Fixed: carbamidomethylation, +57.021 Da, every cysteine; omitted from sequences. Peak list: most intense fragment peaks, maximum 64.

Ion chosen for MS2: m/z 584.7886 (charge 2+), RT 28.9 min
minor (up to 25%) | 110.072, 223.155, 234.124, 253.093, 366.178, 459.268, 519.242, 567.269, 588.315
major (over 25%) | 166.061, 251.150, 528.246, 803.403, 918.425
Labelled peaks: 459.268 [y4]; 588.315 [y5 +E]; 803.403 [y7 +SQ]; 918.425 [y8 +D]; 528.246 [y9²⁺ +H]; 251.150 [b2 +LH]; 366.178 [b3 +D]; 519.242 [y9-H2O²⁺]; 223.155 [a2]; 253.093 [internal-HD]; 110.072 [imm H]
Leading candidate: LHDSQEAVNR (0.99)
PTMs: none | Chemical formula: C47H77N17O18 | Calculated monoisotopic mass: 1167.5632 Da | Matched intensity: 85% | Protein: Paraquat-inducible protein B (PP_0599, Q88Q96) | Species: Pseudomonas putida | Precursor neutral mass: 1167.563 Da

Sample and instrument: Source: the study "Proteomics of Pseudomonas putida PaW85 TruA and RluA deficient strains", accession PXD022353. The origin of the sample is Pseudomonas putida KT2440. Sample conditions: strain: PaW85 (KT2440 isogenic); material: whole cells; genotype: rluA deletion; medium: M9 glucose + casamino acids; time: mid-log phase. Digestion protease: trypsin. Source instrument: LTQ Orbitrap XL.